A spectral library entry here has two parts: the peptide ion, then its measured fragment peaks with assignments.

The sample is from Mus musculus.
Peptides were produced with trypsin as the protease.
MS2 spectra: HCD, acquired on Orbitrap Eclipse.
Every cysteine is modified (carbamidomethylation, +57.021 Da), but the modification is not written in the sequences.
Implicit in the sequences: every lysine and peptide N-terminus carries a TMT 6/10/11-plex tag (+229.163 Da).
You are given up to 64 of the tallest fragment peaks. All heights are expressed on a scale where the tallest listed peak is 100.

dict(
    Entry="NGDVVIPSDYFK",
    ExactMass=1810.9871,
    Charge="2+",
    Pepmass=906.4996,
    peakList=[(110.071,7),(120.081,5,"F immonium"),(136.076,4,"Y immonium"),(173.149,4),(175.119,3),(175.156,2),(176.159,4),(181.577,2),(185.092,1,"internal-PS"),(186.153,4),(188.159,6),(229.167,2),(230.170,63,"whole tag"),(235.119,2),(247.197,2),(248.181,5),(272.124,3,"internal-GDV"),(273.212,3),(282.108,2,"internal-PSD-H2O"),(300.119,8,"internal-PSD"),(301.207,4),(316.218,5,"a1"),(344.213,11,"b1"),(371.192,2,"internal-GDVV"),(376.276,28,"y1"),(401.235,5,"b2"),(418.261,2),(419.245,2),(435.187,5),(444.276,6),(463.182,3,"internal-PSDY"),(499.235,6,"b3-NH3"),(515.258,2),(516.261,100,"b3"),(523.344,14,"y2"),(582.256,3),(587.335,9,"a4"),(598.303,3,"b4-NH3"),(610.250,2,"internal-PSDYF"),(614.344,2),(615.330,55,"b4"),(670.409,2),(686.406,37,"y3"),(696.388,2,"b5-H2O"),(697.371,3,"b5-NH3"),(713.410,3),(714.398,58,"b5"),(756.356,2),(799.487,7,"a6"),(801.434,4,"y4"),(827.391,2),(827.482,20,"b6"),(828.392,2),(830.403,2),(831.400,2),(863.562,2),(874.400,2),(888.465,4,"y5"),(967.508,3,"y6-H2O"),(985.518,43,"y6"),(1098.602,8,"y7"),(1126.593,4,"b9"),(1197.670,3,"y8"),(1296.738,2,"y9")]
)
Match confidence: 0.99

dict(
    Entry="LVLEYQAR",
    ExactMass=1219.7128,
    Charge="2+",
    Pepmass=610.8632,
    peakList=[(110.071,18),(112.087,4,"R-NH3 immonium"),(115.087,5),(116.071,5),(120.081,4),(136.076,35,"Y immonium"),(158.092,16,"y1-NH3"),(173.149,6),(175.086,7),(175.119,56,"y1"),(176.160,4),(181.097,6),(185.165,6,"internal-VL-CO"),(186.153,5),(188.160,7),(213.160,8,"internal-VL"),(229.129,8,"y2-NH3"),(230.170,100,"whole tag"),(242.092,7),(243.134,8,"internal-LE"),(246.156,8,"y2"),(247.108,4),(248.181,7),(275.103,6),(292.129,14,"internal-YQ"),(315.259,34,"a1"),(339.178,7),(340.162,7),(342.202,8,"internal-VLE"),(343.254,57,"b1"),(357.188,6,"y3-NH3"),(374.215,4,"y3"),(376.276,11),(399.210,5),(414.291,13),(414.328,9,"a2"),(442.323,46,"b2"),(498.278,5),(503.225,4),(520.251,6,"y4-NH3"),(527.412,4,"a3"),(537.278,35,"y4"),(542.350,11),(555.407,38,"b3"),(629.319,11),(656.454,10,"a4"),(666.320,9,"y5"),(671.392,7),(684.449,80,"b4"),(779.404,21,"y6"),(785.408,6),(786.417,7),(819.517,9,"a5"),(847.512,22,"b5"),(864.539,6),(878.472,33,"y7"),(975.570,10,"b6"),(991.556,18),(1045.568,5),(1048.578,7),(1062.593,34),(1063.592,50),(1065.603,40),(1066.600,40)]
)
Match confidence: 0.99